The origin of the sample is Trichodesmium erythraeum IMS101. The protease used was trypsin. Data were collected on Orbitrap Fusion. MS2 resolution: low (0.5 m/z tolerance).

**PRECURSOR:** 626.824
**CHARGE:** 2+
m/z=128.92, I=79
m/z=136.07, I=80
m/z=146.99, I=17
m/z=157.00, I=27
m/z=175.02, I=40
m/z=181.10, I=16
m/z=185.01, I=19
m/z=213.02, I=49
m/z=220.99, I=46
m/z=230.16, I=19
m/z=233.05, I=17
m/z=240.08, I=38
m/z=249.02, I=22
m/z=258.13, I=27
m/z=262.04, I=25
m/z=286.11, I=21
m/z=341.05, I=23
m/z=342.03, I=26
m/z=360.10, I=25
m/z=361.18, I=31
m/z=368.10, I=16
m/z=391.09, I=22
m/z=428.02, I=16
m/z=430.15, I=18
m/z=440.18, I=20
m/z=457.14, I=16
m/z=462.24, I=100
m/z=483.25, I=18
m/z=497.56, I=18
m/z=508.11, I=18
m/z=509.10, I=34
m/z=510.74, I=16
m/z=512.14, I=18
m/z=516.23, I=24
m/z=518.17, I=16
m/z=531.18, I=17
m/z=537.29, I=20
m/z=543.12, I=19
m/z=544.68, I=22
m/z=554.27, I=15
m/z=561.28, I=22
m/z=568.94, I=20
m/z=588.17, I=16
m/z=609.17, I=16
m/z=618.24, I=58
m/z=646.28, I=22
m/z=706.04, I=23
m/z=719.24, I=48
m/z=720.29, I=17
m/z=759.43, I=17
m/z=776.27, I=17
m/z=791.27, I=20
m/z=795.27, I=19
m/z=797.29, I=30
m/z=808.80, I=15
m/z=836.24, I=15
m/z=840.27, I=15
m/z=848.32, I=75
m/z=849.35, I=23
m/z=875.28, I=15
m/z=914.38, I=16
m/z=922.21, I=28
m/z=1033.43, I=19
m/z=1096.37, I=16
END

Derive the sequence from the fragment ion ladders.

The neutral mass is 1251.633 Da for the 2+ precursor at m/z 626.824.

From the C-terminus, the y series, with water plus one proton (19.018) as its origin:
y1 146.99: +127.97 = K/Q
y2 262.04: +115.05 = D
y3 361.18: +99.14 = V
y4 462.24: +101.06 = T
y5 561.28: +99.04 = V
y6 618.24: +56.96 = G
y7 719.24: +101.00 = T
y8 848.32: +129.08 = E
y10 1096.37: +248.05 = a gap consistent with F + T, or M(+15.99) + T
MH+ - last y ion: 156.27 = a gap consistent with R, or G + V

Start at 1.007 (a proton) and follow the b series from the N-terminus:
b? 157.00: +155.99 = a gap consistent with R, or G + V
b? 258.13: +101.13 = T
b? 791.27: +533.14 = a gap (residues unknown)

Across the two ladders, b 258.13 to the complement of y 848.32: 147.20 = F

That gives [gap 155.99]TFETGVTVD(K/Q); these steps do not settle the rest.

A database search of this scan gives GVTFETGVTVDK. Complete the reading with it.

155.99: GV, 156.090 by calculation
Total: 1251.635 Da calculated, 1251.633 Da from the precursor.

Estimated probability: 99%
Fragment assignments: 146.99: y1; 262.04: y2; 361.18: y3; 462.24: y4; 561.28: y5; 618.24: y6; 719.24: y7; 360.10: y7++; 848.32: y8; 1096.37: y10; 157.00: b2; 258.13: b3; 791.27: b8; 240.08: b3-H2O; 516.23: b5-H2O; 128.92: a2; 720.29: y7 isotope; 849.35: y8 isotope